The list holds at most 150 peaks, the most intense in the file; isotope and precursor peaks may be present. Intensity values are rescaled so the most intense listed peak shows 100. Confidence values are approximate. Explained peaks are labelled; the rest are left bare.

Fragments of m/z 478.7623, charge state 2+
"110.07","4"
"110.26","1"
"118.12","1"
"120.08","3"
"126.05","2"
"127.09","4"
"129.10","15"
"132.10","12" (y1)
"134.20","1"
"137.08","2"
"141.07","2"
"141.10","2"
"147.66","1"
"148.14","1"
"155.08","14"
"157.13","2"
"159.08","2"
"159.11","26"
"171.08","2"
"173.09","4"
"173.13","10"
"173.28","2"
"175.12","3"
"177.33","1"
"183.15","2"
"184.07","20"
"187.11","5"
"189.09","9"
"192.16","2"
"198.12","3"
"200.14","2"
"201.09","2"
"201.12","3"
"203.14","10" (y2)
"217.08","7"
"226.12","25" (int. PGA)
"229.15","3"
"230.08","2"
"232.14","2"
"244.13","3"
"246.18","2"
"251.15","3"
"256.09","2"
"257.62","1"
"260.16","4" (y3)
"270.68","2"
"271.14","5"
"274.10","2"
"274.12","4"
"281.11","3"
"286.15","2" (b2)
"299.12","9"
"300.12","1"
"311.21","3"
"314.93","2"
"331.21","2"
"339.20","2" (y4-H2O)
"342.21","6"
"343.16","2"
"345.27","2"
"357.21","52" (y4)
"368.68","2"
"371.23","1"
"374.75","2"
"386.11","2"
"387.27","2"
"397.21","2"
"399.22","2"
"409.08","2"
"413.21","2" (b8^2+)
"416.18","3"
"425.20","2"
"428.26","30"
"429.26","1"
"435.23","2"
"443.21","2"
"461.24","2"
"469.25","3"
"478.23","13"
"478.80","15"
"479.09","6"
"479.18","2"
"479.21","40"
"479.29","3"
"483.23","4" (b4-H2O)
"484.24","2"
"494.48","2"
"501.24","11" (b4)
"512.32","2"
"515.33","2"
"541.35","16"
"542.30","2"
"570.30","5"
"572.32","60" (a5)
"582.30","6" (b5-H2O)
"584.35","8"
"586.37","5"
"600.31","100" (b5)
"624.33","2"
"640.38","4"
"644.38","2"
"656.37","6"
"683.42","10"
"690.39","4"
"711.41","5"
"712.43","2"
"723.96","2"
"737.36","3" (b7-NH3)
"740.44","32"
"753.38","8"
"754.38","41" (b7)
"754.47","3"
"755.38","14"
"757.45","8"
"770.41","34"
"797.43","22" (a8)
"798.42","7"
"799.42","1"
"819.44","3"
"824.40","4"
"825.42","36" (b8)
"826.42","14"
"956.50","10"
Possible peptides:
1) REQSVPGAL: confident
Modified residues: none | Mass error: +1.4 ppm | Explained intensity: 41% | Bonds covered: 6 of 8 | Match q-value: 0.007 | Species: Homo sapiens | Measured neutral mass: 955.510 Da | Order taken from the database: R1-E2, Q3-S4

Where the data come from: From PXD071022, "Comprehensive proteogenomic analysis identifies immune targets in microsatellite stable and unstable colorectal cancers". Organism: Homo sapiens. Protease treatment was omitted before the peptides were measured. Data acquired on Orbitrap Ascend.